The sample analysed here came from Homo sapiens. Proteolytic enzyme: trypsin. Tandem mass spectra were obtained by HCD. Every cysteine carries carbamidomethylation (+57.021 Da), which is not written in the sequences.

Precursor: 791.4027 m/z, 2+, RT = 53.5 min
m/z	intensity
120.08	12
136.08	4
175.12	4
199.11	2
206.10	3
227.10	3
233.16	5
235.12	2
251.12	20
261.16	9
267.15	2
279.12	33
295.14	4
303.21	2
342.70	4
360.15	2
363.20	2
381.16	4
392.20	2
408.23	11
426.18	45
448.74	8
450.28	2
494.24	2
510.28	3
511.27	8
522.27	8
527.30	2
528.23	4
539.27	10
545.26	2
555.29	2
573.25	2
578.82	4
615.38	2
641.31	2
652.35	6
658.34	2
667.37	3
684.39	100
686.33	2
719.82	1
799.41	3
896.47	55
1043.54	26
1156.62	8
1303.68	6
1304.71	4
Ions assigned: 684.39: y5, 896.47: y7, 426.18: b3, 279.12: b2, 1043.54: y8, 251.12: a2, 120.08: imm. F, 408.23: int. FFL, 539.27: b4, 261.16: int. FL, 1156.62: y9, 511.27: a4, 522.27: y8++, 448.74: y7++, 1303.68: y10, 652.35: y10++, 233.16: int. FL-CO, 295.14: int. FF, 175.12: y1, 578.82: y9++, 667.37: y5-NH3, 799.41: y6, 450.28: y3, 303.21: y2, 267.15: int. FF-CO, 555.29: int. FFLF, 235.12: int. PH, 360.15: int. FPD
Leading candidate: MFFLFPDPHFKR (firm)
Molecular formula: C79H108N18O15S; Monoisotopic mass: 1580.7962 Da; Bonds covered: 9 of 11; Protein match: tRNA (guanine-N(7)-)-methyltransferase (METTL1, Q9UBP6); Position in protein: 157-168; Species: Homo sapiens